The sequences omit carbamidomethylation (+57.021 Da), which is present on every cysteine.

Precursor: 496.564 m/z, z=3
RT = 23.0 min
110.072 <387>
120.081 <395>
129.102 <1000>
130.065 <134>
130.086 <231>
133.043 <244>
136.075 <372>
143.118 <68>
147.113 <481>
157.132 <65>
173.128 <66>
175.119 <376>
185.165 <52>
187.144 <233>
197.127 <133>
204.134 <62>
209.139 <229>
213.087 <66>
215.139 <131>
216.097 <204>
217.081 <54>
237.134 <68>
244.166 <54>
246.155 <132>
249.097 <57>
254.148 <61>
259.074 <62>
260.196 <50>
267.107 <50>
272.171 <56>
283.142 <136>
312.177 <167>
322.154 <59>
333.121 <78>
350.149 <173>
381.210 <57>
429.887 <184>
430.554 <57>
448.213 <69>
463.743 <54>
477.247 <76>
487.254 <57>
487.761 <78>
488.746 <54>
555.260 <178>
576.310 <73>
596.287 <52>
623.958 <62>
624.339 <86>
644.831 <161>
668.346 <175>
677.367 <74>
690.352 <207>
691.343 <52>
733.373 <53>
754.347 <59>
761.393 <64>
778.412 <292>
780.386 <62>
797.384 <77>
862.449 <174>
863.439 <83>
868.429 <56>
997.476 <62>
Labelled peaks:
110.072 Imm-H
175.119 y1
187.144 a2
197.127 b2-H2O
215.139 b2
312.177 y2
555.260 y4
668.346 y5
797.384 y6
868.429 y7
997.476 y8
Assignment: LTEM[Oxidation]EAELNEHR, 0.99
Mods: oxidation on M4 | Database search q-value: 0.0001 | Protein match: Prefoldin subunit 2 (100113907, A0A7M7GB15) | Position in protein: 40-51 | Neutral mass: 1486.670 Da

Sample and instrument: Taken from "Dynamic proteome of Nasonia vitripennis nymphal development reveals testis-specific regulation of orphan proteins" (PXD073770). The sample under study is from Nasonia vitripennis. Enzyme: trypsin. The instrument used was Q Exactive HF.